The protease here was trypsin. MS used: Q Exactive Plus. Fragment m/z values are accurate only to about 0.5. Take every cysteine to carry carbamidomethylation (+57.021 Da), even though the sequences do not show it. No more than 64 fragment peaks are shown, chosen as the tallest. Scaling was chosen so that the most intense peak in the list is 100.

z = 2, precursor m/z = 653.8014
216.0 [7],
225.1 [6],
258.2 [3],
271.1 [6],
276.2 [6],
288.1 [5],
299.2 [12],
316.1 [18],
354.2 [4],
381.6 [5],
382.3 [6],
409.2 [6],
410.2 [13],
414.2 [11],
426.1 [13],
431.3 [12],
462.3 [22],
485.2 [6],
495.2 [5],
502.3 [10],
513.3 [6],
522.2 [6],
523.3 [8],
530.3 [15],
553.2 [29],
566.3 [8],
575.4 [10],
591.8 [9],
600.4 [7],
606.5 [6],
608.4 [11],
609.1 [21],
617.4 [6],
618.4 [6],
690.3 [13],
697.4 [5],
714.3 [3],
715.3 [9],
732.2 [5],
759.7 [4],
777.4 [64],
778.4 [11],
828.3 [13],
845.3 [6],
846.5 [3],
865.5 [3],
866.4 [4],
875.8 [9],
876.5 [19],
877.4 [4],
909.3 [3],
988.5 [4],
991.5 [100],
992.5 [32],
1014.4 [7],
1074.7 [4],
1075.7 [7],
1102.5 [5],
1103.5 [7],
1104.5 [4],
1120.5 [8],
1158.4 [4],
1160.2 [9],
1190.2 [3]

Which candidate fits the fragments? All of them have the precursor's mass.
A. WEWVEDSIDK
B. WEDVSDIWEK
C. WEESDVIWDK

Option B.

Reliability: confident
Fragment ions: 991.5 is y8 | 777.4 is y6 | 992.5 is y8 iso1 | 462.3 is y3 | 876.5 is y7 | 316.1 is b2 | 530.3 is b4 | 690.3 is y5 | 431.3 is b3 | 778.4 is y6 iso1 | 414.2 is b3-NH3 | 575.4 is y4 | 502.3 is a4 | 1120.5 is y9 | 1103.5 is y9-NH3 | 276.2 is y2 | 845.3 is b7 | 617.4 is b5 | 1102.5 is y9-H2O | 732.2 is b6 | 288.1 is a2 | 1104.5 is y9-NH3 iso1 | 877.4 is y7 iso1 | 714.3 is b6-H2O | 258.2 is y2-H2O